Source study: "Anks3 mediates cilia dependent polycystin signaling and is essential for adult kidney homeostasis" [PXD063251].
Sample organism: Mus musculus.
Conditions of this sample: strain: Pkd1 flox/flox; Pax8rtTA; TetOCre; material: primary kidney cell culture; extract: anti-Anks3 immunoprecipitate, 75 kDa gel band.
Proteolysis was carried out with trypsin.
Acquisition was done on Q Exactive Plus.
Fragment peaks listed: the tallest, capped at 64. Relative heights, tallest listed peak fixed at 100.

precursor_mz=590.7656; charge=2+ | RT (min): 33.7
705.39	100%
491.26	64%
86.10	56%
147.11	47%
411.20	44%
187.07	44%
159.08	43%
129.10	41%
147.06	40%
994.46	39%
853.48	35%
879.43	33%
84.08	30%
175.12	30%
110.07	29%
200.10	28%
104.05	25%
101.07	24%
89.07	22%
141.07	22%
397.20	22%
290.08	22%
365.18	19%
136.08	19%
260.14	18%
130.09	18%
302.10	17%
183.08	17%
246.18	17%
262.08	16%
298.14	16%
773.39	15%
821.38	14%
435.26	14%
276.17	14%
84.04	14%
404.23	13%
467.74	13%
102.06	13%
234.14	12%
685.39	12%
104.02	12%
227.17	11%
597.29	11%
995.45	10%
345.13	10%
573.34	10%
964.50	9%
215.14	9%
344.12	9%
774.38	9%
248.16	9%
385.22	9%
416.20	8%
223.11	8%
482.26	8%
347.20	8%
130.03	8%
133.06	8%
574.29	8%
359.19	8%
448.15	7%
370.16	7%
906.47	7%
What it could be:
1) GEDC[Propionamide]LTSQTR: 90%
Chemical formula: C45H77N15O20S
Share of listed intensity explained: 38%
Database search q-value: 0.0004
Species: Mus musculus
Fragment matches:
E-H2O immonium	84.04
L/I immonium	86.10
Q immonium	101.07
E immonium	102.06
a2	159.08
y1	175.12
b2	187.07
y2	276.17
b3	302.10
y3	404.23
y4	491.26
y5-H2O	574.29
y6	705.39
y7	879.43
y8	994.46